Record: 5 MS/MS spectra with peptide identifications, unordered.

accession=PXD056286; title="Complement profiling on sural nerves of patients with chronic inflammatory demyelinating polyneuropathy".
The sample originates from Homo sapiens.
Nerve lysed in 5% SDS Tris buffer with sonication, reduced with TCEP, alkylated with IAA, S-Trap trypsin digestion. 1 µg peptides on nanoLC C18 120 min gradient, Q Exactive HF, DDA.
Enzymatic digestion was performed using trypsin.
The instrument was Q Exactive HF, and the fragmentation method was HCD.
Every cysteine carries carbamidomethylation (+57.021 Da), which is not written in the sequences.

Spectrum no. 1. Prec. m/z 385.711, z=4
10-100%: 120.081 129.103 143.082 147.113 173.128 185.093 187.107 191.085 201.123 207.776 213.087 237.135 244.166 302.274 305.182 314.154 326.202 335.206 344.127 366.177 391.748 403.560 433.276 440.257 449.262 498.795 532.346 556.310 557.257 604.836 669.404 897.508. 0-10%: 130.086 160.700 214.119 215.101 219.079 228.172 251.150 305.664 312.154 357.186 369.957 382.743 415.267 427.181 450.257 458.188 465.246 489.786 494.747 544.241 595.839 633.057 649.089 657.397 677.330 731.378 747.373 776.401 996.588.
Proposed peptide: ISMPDVDLHVKGTK
How sure: near certain
Molecular formula: C67H114N18O21S
Fragment assignments: {"129.103": "y1-18", "130.086": "y1-17", "147.113": "y1", "173.128": "a2", "185.093": "int(PD-28)", "191.085": "int(SM-28)", "201.123": "b2", "213.087": "int(PD)", "219.079": "int(SM)", "228.172": "int(VK)", "237.135": "int(HV)", "251.150": "int(LH)", "305.182": "y3", "312.154": "int(PDV)", "314.154": "b3-18", "326.202": "y6-18^2", "335.206": "y6^2", "344.127": "int(MPD)", "366.177": "int(DLH)", "382.743": "y7-18^2", "391.748": "y7^2", "403.560": "y11^3", "415.267": "y4-18", "427.181": "int(PDVD)", "433.276": "y4", "440.257": "y8-18^2", "449.262": "y8^2", "465.246": "b13^3", "489.786": "y9-18^2", "498.795": "y9^2", "532.346": "y5", "544.241": "b5", "556.310": "y10^2", "604.836": "y11^2", "669.404": "y6", "677.330": "int(PDVDLH)", "897.508": "y8", "996.588": "y9"}

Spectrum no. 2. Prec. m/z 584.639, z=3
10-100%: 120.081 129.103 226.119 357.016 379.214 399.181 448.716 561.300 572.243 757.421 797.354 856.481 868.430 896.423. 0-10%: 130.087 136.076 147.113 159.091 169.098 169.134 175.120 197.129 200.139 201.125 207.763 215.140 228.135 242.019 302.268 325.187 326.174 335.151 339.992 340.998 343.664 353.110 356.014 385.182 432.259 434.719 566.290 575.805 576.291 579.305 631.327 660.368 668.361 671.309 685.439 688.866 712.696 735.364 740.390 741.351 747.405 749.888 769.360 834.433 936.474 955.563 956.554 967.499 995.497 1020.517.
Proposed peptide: DRDGQPQVVPVEGSLR
How sure: near certain
Molecular formula: C73H122N24O26
Fragment assignments: {"169.134": "int(VP-28)", "175.120": "y1", "197.129": "int(VP)", "200.139": "int(QV-28)", "201.125": "int(SL)", "226.119": "int(QP)", "228.135": "int(QV)", "325.187": "int(PQV)", "326.174": "int(PVE)", "335.151": "b6^2", "379.214": "y7^2", "399.181": "b7^2", "432.259": "y4", "448.716": "b8^2", "561.300": "y5", "572.243": "b5", "660.368": "y6", "740.390": "y7-17", "757.421": "y7", "769.360": "a7", "797.354": "b7", "868.430": "a8", "896.423": "b8", "955.563": "y9", "967.499": "a9", "995.497": "b9"}

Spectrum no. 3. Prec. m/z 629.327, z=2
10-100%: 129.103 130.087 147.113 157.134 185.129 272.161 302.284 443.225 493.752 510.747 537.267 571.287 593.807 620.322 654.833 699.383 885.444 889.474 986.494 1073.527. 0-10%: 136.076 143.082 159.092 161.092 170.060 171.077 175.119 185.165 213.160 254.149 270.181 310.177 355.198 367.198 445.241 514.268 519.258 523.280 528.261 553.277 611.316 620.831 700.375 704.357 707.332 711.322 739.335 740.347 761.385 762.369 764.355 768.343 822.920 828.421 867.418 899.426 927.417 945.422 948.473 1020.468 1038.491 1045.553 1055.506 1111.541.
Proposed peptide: ALSTGEKGFGYK
How sure: near certain
Molecular formula: C57H88N14O18
Fragment assignments: {"129.103": "y1-18", "130.087": "y1-17", "136.076": "Imm-Y", "147.113": "y1", "157.134": "a2", "185.129": "b2", "254.149": "b3-18", "272.161": "b3", "310.177": "y2", "355.198": "b4-18", "367.198": "y3", "443.225": "y8^2", "493.752": "y9^2", "514.268": "y4", "528.261": "y10-18^2", "537.267": "y10^2", "571.287": "y5", "593.807": "y11^2", "620.322": "prec-18^2", "699.383": "y6", "828.421": "y7", "885.444": "y8", "948.473": "b10", "986.494": "y9", "1055.506": "y10-18", "1073.527": "y10", "1111.541": "b11"}

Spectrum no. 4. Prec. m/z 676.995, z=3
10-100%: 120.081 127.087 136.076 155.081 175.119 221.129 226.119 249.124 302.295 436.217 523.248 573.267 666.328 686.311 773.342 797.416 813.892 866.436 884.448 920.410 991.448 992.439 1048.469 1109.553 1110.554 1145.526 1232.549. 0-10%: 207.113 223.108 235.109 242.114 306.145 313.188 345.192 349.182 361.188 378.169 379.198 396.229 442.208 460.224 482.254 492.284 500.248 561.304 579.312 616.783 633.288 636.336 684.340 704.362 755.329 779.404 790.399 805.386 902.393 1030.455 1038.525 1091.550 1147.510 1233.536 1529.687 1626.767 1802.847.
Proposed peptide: TFGPPPSLSPGAFSYSSSSR
How sure: near certain
Molecular formula: C91H133N23O30
Fragment assignments: {"120.081": "Imm-F", "127.087": "int(GP-28)", "136.076": "Imm-Y", "155.081": "int(GP)", "175.119": "y1", "207.113": "int(FS-28)", "221.129": "a2", "226.119": "int(PGA)", "235.109": "int(FS)", "242.114": "int(SPG)", "249.124": "b2", "306.145": "b3", "349.182": "y3", "378.169": "y7-18^2", "379.198": "int(PPPS)", "436.217": "y4", "492.284": "int(PPPSL)", "500.248": "b5", "523.248": "y5", "573.267": "y11^2", "579.312": "int(PPPSLS)", "616.783": "y12^2", "666.328": "b7-18", "684.340": "b7", "686.311": "y6", "755.329": "y7-18", "773.342": "y7", "779.404": "b8-18", "797.416": "b8", "805.386": "y16-17^2", "813.892": "y16^2", "866.436": "b9-18", "884.448": "b9", "902.393": "y8-18", "920.410": "y8", "991.448": "y9", "1030.455": "y10-18", "1038.525": "b11", "1048.469": "y10", "1091.550": "b12-18", "1109.553": "b12", "1110.554": "b12 iso1", "1145.526": "y11", "1232.549": "y12", "1626.767": "y16"}

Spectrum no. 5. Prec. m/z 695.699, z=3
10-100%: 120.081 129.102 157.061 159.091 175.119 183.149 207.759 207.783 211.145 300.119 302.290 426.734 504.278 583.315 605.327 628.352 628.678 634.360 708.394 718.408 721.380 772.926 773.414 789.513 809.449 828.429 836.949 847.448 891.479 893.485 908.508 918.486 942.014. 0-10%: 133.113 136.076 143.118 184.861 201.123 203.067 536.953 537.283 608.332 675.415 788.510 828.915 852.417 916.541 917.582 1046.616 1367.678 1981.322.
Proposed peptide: SDPIQEIRDLAEITTLDR
How sure: near certain
Molecular formula: C88H149N25O33
Fragment assignments: {"175.119": "y1", "183.149": "int(PI-28)", "203.067": "b2", "211.145": "int(PI)", "300.119": "b3", "504.278": "y4", "605.327": "y5", "708.394": "y12^2", "718.408": "y6", "772.926": "y13^2", "828.429": "y14-17^2", "836.949": "y14^2", "847.448": "y7", "893.485": "y15^2", "918.486": "y8", "942.014": "y16^2", "1367.678": "b12"}